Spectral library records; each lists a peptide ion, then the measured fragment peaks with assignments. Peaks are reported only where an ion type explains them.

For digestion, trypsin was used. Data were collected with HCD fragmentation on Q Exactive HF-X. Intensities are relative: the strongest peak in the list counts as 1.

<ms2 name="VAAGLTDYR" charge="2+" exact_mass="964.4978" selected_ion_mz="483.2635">
<mz_values>115.088 129.068 136.077 143.084 143.120 171.115 175.121 200.106 242.153 338.186 453.215 554.265 667.349 724.372 795.410 866.447</mz_values>
<intensity_values>0.06 0.19 0.07 0.06 0.76 0.80 0.20 0.05 0.11 0.78 0.06 0.30 0.10 0.54 1.00 0.40</intensity_values>
<assignment>"internal-AA-CO" "internal-AG" "imm(Y)" "internal-AA" "a2" "b2" "y1" "internal-AAG" "b3" "y2" "y3" "y4" "y5" "y6" "y7" "y8"</assignment>
</ms2>
Certainty: 0.99